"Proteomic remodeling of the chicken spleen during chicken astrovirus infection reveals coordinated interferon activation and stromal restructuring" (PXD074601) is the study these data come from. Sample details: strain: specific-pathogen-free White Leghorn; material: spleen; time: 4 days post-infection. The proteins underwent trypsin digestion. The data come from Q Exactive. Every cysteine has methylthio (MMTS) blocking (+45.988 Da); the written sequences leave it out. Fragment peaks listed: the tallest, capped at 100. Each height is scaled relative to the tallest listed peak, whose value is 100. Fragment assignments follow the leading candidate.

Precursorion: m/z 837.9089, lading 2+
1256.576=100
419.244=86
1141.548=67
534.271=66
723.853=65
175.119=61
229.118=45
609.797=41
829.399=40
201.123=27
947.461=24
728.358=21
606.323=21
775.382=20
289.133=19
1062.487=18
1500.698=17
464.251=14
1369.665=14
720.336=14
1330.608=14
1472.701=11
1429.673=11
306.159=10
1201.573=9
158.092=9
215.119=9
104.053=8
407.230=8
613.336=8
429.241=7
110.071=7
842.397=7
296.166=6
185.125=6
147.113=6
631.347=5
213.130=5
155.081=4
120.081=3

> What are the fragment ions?
175.119: y_1 | 306.159: y_2 | 419.244: y_3 | 534.271: y_4 | 720.336: y_6 | 947.461: y_8 | 1062.487: y_9 | 609.797: y_10++ | 723.853: y_12++ | 229.118: b_2 | 613.336: b_5 | 728.358: b_6 | 842.397: b_7 | 1141.548: b_10 | 1256.576: b_11 | 1369.665: b_12 | 1500.698: b_13 | 158.092: y_1-NH3 | 289.133: y_2-NH3 | 1201.573: y_10-NH3 | 1330.608: y_11-NH3 | 1429.673: y_12-NH3 | 201.123: a_2 | 1472.701: a_13 | 829.399: precursor-NH3++ | 104.053: M immonium

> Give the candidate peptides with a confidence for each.
VEVERDNLADDIMR
ID confidence: 99%

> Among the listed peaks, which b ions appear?
b2, b5, b6, b7, b10, b11, b12 and b13.

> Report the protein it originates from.
Vimentin (VIM, P09654), residues 165 to 178.

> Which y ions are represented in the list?
y1, y2, y3, y4, y6, y8, y9, y10 and y12.

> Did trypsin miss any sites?
1, on the C-terminal side of R5.